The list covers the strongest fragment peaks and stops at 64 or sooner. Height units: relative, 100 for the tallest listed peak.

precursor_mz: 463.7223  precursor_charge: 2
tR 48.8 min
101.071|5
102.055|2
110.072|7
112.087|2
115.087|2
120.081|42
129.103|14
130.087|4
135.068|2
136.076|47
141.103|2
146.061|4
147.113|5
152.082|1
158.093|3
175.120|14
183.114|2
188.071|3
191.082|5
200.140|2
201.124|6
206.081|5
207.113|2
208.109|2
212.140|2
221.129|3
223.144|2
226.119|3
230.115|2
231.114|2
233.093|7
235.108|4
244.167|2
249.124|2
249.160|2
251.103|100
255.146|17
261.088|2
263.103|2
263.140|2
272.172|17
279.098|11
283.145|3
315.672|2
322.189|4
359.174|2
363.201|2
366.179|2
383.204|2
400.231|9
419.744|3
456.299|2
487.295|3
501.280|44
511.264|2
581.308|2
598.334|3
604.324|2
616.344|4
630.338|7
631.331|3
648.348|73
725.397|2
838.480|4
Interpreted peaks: [(175.120, "y1+ +R"), (272.172, "y2+ +P"), (400.231, "y3+ +Q"), (501.280, "y4+ +T"), (648.348, "y5+ +F"), (279.098, "b2+ +DY"), (158.093, "y1-NH3+"), (255.146, "y2-NH3+"), (383.204, "y3-NH3+"), (630.338, "y5-H2O+"), (315.672, "y5-H2O++"), (261.088, "b2-H2O+"), (251.103, "a2+"), (221.129, "internal-FT-CO"), (226.119, "internal-QP"), (230.115, "internal-TQ"), (231.114, "internal-FT-H2O"), (249.124, "internal-FT"), (101.071, "Imm-Q"), (112.087, "Imm-R-NH3"), (120.081, "Imm-F"), (136.076, "Imm-Y")]
Proposed sequence: DYFTQPR (confidence 0.98)
Mods: none | Molecular formula: C42H59N11O13 | Calculated monoisotopic mass: 925.4294 Da | Precursor mass error: +0.7 ppm | Intensity explained: 75% | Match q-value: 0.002 | Protein's organism: Bombyx mori

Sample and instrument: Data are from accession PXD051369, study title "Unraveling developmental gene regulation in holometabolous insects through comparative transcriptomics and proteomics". Source organism: Bombyx mori. Sample conditions: material: whole animal; time: pupa, day 3 post-pupation; stage: pupa. Digestion enzyme: trypsin. Note that the data were acquired on Orbitrap Exploris 480 with HCD fragmentation.